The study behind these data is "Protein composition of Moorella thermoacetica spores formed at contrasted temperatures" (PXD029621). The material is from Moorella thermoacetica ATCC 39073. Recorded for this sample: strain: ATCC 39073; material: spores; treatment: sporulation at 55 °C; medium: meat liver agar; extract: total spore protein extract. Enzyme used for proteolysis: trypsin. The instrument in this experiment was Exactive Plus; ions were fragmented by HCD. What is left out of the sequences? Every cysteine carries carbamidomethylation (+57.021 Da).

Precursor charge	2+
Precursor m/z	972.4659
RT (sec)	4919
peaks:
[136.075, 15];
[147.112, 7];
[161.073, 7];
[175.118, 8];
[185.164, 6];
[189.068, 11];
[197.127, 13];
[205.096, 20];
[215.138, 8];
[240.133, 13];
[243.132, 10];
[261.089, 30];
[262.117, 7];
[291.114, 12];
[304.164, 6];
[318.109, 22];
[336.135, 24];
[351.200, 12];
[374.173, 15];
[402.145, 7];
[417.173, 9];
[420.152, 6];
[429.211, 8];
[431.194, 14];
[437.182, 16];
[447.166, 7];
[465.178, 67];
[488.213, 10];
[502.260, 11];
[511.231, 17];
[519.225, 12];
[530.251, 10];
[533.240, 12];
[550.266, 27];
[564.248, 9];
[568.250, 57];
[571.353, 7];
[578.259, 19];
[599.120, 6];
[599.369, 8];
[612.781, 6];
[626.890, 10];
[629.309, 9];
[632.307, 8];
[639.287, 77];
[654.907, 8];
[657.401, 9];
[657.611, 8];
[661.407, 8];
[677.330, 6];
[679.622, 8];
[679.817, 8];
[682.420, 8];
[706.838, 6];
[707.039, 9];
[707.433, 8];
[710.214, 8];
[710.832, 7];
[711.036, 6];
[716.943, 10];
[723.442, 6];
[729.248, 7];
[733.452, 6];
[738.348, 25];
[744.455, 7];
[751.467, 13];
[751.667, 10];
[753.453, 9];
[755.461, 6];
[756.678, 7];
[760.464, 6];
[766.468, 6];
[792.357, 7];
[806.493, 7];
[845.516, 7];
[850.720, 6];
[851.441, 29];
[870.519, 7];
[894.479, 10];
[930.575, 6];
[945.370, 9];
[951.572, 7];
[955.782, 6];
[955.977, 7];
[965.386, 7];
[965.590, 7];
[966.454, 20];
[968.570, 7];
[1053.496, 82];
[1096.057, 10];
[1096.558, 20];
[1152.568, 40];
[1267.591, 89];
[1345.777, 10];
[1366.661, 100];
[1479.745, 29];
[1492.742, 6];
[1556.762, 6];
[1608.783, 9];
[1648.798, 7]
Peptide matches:
1) FGMEIVDVSDLVAGCGFK [0.99]
PTMs: only the fixed ones | Molecular formula: C86H134N20O27S2 | Theoretical neutral mass: 1942.9169 Da | Precursor mass error: +0.2 ppm | Intensity explained: 60%
Peak labels: y1 at 147.112 | internal GM-CO at 161.073 | internal GM at 189.068 | b2 at 205.096 | internal EI-CO at 215.138 | internal EI at 243.132 | internal ME at 261.089 | internal GME at 318.109 | b3 at 336.135 | y3 at 351.200 | internal MEI at 374.173 | internal GMEI at 431.194 | a4 at 437.182 | b4-H2O at 447.166 | b4 at 465.178 | y4 at 511.231 | a5 at 550.266 | y5 at 568.250 | b5 at 578.259 | y6 at 639.287 | b6 at 677.330 | y7 at 738.348 | b7 at 792.357 | y8 at 851.441 | y10 at 1053.496 | y11 at 1152.568 | y12 at 1267.591 | y13 at 1366.661 | y14 at 1479.745 | y15 at 1608.783